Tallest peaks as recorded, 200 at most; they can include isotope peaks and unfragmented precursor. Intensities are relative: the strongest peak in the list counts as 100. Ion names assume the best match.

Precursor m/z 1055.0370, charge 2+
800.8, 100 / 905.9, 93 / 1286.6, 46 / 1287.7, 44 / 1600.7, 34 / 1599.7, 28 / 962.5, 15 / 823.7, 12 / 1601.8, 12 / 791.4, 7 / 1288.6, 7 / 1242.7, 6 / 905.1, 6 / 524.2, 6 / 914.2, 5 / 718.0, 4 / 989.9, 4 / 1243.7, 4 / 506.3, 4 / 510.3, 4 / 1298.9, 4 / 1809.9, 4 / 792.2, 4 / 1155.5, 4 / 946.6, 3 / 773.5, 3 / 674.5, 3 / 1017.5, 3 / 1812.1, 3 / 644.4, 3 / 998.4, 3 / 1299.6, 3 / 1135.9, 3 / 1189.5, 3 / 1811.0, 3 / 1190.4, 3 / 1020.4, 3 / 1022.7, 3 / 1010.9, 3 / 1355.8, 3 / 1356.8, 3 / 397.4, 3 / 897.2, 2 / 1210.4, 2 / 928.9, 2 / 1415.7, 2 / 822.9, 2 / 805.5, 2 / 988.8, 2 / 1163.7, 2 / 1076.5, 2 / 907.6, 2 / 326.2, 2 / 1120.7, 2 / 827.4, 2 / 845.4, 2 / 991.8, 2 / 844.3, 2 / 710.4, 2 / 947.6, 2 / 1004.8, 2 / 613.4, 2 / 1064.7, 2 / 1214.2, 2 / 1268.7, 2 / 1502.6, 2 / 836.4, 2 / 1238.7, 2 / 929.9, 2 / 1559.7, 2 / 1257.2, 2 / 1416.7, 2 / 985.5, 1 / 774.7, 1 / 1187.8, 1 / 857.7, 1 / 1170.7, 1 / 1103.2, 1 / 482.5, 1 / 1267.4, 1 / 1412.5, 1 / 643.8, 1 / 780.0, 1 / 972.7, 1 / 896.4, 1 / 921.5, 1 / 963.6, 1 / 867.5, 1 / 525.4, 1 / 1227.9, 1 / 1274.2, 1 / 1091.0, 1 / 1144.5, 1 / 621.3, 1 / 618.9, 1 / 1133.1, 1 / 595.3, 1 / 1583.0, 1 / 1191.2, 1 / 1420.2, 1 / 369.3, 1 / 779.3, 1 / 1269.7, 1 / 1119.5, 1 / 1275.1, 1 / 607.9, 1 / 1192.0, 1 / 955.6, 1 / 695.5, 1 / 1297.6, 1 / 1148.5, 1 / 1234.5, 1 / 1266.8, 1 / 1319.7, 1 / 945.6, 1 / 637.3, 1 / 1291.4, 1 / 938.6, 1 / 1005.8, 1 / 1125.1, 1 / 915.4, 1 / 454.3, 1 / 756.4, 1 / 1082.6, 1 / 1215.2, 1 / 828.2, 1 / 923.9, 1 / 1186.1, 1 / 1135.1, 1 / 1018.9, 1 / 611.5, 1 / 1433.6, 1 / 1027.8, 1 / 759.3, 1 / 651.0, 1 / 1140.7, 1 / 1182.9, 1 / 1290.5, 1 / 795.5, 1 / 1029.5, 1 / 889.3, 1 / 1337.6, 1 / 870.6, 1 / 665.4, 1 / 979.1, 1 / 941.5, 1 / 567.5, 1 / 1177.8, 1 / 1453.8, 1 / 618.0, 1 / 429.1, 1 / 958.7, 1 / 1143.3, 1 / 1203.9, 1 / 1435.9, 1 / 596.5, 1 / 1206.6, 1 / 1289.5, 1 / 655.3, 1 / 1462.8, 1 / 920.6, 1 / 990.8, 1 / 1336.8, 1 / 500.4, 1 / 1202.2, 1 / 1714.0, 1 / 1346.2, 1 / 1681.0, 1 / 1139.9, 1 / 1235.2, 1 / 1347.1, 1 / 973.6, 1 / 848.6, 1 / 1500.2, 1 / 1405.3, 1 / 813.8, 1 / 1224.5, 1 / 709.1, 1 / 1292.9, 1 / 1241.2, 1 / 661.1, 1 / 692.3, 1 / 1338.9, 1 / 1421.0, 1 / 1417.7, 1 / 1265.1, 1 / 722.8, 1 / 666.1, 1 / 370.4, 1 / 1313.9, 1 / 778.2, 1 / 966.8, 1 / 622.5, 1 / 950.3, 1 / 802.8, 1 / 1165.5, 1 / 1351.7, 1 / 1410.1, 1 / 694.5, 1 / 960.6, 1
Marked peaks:
y7	773.5
y11	1189.5
y12 +P	1286.6
y13 +E	1415.7
y15 +PS	1599.7
y15^2	800.8
y17 +PI	1809.9
y17^2	905.9
b5	510.3
b10	1017.5
b18^2	928.9
y15-18^2	791.4
b8-18	805.5
y12 13C	1287.7
y13 13C	1416.7
y15 13C	1600.7
y17 13C	1811.0
Match: DAIPIPSEPPFTAHVGNLSF 99%
Molecular formula: C98H145N23O29
Error: +0.8 ppm
Intensity explained: 55%
Backbone bonds with an ion: 8 of 19
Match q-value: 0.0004
Protein match: Probable RNA-binding protein sce3 (sce3, O14369)
Neutral mass: 2108.059 Da
Stretches of unproven order: D1-I3, P4-I5, P6-S7, F11-A13, H14-L18, S19-F20

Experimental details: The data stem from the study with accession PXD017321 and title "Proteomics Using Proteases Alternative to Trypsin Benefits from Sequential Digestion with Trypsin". The sample comes from Schizosaccharomyces pombe OY26. The sample: strain: oy26; material: whole cell lysate; extract: in-gel digest with AspN. Protein cleavage by Asp-N. Which instrument and fragmentation? LTQ Orbitrap Elite and CID. MS2 resolution: low (0.5 m/z tolerance).